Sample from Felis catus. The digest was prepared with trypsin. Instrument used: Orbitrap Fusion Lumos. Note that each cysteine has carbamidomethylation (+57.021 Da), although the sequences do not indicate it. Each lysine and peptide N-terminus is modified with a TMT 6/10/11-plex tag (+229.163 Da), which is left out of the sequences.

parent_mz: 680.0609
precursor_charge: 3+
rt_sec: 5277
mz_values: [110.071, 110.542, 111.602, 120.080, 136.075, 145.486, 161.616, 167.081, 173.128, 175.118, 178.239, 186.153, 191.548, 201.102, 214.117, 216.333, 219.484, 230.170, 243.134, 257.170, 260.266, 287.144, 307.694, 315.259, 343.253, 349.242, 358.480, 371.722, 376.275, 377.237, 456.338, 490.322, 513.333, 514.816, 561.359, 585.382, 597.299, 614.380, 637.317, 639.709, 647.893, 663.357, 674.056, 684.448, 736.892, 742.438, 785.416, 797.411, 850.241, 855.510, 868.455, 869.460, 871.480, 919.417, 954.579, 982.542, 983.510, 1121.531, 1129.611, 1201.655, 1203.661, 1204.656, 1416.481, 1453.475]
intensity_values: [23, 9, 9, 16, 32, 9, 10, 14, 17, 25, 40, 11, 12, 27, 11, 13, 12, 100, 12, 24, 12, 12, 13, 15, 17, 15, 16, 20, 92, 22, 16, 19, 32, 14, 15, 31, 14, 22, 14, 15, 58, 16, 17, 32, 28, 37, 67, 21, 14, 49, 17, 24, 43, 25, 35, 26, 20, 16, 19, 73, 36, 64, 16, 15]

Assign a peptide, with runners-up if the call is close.
1) ILEVNGVNVEGATHK (confidence 0.99)

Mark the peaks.
whole tag at 230.170, y1 at 376.275, b6 at 855.510, y6 at 871.480, y5 at 742.438, b7 at 954.579, y2 at 513.333, b4 at 684.448, b3 at 585.382, y2^2 at 257.170, imm. H at 110.071, y3 at 614.380, y5^2 at 371.722, b1 at 343.253, parent-H2O^3 at 674.056, b2 at 456.338, a1 at 315.259, y3^2 at 307.694

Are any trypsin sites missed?
Missed sites: 0.

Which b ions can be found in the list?
b1, b2, b3, b4, b6 and b7.

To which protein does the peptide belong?
Sorting nexin 27 (SNX27, A0ABI7ZBL3), residues 101 to 115.

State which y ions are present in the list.
y1, y2, y3, y5 and y6.